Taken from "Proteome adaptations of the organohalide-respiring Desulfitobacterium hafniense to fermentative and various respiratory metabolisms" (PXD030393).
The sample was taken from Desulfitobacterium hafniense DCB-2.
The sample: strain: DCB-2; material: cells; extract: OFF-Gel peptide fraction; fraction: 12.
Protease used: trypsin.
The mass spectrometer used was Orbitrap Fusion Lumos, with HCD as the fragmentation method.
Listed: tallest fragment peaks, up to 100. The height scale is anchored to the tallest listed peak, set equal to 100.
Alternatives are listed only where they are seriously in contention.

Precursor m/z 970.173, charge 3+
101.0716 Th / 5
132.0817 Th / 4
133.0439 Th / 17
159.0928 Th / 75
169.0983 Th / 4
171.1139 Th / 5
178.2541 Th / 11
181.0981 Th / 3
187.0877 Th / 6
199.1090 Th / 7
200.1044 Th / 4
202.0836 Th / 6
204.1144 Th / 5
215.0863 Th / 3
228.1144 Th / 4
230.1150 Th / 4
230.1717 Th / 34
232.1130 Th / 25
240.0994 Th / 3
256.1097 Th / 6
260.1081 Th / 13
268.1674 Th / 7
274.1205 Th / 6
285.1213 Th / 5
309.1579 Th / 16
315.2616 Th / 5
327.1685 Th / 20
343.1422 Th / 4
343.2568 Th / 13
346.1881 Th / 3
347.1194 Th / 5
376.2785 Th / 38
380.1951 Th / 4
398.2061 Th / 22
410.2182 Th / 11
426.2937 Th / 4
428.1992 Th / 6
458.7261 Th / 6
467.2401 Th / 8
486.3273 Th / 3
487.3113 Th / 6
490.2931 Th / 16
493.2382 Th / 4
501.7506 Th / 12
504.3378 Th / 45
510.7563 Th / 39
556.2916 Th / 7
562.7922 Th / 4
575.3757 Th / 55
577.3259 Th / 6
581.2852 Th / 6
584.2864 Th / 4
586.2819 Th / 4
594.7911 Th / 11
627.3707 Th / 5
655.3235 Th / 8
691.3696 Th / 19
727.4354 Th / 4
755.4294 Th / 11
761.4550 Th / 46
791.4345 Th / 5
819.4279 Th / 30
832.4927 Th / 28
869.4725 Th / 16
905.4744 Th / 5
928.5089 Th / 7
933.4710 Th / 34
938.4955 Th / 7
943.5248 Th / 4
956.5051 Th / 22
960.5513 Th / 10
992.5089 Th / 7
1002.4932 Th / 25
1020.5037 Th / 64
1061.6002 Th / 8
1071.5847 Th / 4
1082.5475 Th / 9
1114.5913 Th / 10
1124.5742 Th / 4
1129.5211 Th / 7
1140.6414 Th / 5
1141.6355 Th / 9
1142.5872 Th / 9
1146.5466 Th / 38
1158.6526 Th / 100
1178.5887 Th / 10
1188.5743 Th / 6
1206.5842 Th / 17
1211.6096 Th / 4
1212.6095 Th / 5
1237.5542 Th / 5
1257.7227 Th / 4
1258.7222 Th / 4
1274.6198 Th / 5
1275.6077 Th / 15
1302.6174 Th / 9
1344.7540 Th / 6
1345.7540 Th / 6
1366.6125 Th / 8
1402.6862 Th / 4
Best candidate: [+229.1629]-LM[+15.9949]SNQNSWC[+57.0215]VVSVPTQAWAQK[+229.1629]
Chance of being right: 99%
Formula: C122[13C]8H204N32[15N]2O37S2 | Share of listed intensity explained: 77% | Backbone bonds with an ion: 19 of 20 | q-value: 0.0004 | Protein match: Peptidase M29 aminopeptidase II (Dhaf_2902, B8FYK2) | Organism: Desulfitobacterium hafniense | Measured neutral mass: 2907.497 Da
Interpreted peaks: y8 (1158.6526), imm W (159.0928), b7 (1020.5037), y3 (575.3757), y4 (761.4550), y2 (504.3378), y1 (376.2785), tag ion (230.1717), b6 (933.4710), b5 (819.4279), y5 (832.4927), b7-H2O (1002.4932), int. C[+57.0215]V-CO (232.1130), int. PTQA (398.2061), b7-CH4SO (956.5051), int. PTQ (327.1685), b4 (691.3696), b8 (1206.5842), imm C(cam) (133.0439), int. PTQ-H2O (309.1579), b6-CH4SO (869.4725), b2 (490.2931), int. C[+57.0215]V (260.1081), b1 (343.2568), b5-CH4SO (755.4294), a8 (1178.5887), y6 (960.5513), b8-CH4SO (1142.5872), y8-NH3 (1141.6355), b9-CH4SO (1302.6174), y7 (1061.6002), int. PTQAWA (655.3235), b9 (1366.6125), a7 (992.5089), int. PT (199.1090), b8-H2O (1188.5743), y10 13C (1345.7540), y10 (1344.7540), b3 (577.3259), y2-NH3 (487.3113), int. SN (202.0836), int. SW-H2O (256.1097), int. SW (274.1205), a5 (791.4345), int. PT-CO (171.1139), a1 (315.2616), b4-CH4SO (627.3707), y8-H2O (1140.6414), int. WC[+57.0215] (347.1194), y20-H2O^2+ (1274.6198), imm Q (101.0716), a6 (905.4744), y6-NH3 (943.5248), b2-CH4SO (426.2937), y9 13C (1258.7222), int. QA (200.1044), y9 (1257.7227), int. PTQAW (584.2864), int. TQ (230.1150), int. PT-H2O (181.0981), y2-H2O (486.3273)